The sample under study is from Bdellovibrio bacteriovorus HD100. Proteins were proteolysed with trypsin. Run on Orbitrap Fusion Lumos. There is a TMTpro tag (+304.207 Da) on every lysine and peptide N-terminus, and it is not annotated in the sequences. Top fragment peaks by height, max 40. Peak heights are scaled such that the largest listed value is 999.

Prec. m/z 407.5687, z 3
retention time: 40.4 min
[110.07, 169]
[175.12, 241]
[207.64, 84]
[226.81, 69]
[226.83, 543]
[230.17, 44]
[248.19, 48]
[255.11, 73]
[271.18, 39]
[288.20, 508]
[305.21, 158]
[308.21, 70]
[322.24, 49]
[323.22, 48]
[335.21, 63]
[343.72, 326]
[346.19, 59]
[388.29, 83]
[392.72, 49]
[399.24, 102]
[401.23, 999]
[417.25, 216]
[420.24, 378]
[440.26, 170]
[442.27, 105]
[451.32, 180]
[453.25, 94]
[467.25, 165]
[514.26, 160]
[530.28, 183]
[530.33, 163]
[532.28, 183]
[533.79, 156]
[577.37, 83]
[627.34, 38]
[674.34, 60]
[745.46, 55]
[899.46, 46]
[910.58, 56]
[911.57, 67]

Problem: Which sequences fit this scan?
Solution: DDRIEIR (confidence 99%)

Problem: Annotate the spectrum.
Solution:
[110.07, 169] [unassigned]
[175.12, 241] [y1+]
[207.64, 84] [unassigned]
[226.81, 69] [unassigned]
[226.83, 543] [unassigned]
[230.17, 44] [unassigned]
[248.19, 48] [unassigned]
[255.11, 73] [unassigned]
[271.18, 39] [y2-NH3+]
[288.20, 508] [y2+]
[305.21, 158] [intact tag]
[308.21, 70] [unassigned]
[322.24, 49] [unassigned]
[323.22, 48] [unassigned]
[335.21, 63] [y5-NH3++]
[343.72, 326] [y5++]
[346.19, 59] [b3++]
[388.29, 83] [unassigned]
[392.72, 49] [y6-NH3++]
[399.24, 102] [y3-H2O+]
[401.23, 999] [y6++]
[417.25, 216] [y3+]
[420.24, 378] [b1+]
[440.26, 170] [unassigned]
[442.27, 105] [unassigned]
[451.32, 180] [unassigned]
[453.25, 94] [unassigned]
[467.25, 165] [b5++]
[514.26, 160] [int DRIE]
[530.28, 183] [unassigned]
[530.33, 163] [y4+]
[532.28, 183] [unassigned]
[533.79, 156] [unassigned]
[577.37, 83] [unassigned]
[627.34, 38] [unassigned]
[674.34, 60] [b3-NH3+]
[745.46, 55] [unassigned]
[899.46, 46] [unassigned]
[910.58, 56] [unassigned]
[911.57, 67] [unassigned]

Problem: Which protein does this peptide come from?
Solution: DNA-binding protein HU (Bd0711, Q6MPX7), residues 39 to 45.